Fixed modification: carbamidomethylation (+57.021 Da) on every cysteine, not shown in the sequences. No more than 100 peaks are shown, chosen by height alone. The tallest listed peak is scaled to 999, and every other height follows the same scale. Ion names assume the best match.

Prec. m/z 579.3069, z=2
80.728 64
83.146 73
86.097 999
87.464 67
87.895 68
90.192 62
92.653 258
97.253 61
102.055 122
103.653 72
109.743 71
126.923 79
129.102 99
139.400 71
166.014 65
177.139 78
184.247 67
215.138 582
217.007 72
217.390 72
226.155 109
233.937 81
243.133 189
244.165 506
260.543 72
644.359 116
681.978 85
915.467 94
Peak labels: y2 +PK 244.17, y6 644.36, y9 +GDV 915.47, b2 +LE 243.13, y1-H2O 129.10, y2-H2O 226.16, a2 215.14, imm(L/I) 86.10, imm(E) 102.06
Likeliest peptide: LEGDVDVSVPK - 0.90
Formula: C50H84N12O19 | Monoisotopic mass: 1156.5976 Da | Precursor error: +1.4 ppm | Share of listed intensity explained: 65% | Bond coverage: 3 of 10 | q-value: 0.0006 | Protein's organism: Sparus aurata | Observed mass: 1156.599 Da | Residues whose order the peaks leave open: L1-E2, G3-V5, D6-V9, P10-K11

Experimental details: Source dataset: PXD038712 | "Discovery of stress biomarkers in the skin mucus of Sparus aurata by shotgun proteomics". Source organism: Sparus aurata. The sample: material: skin mucus; treatment: hypoxia. Digestion: trypsin. Acquisition was done on Q Exactive.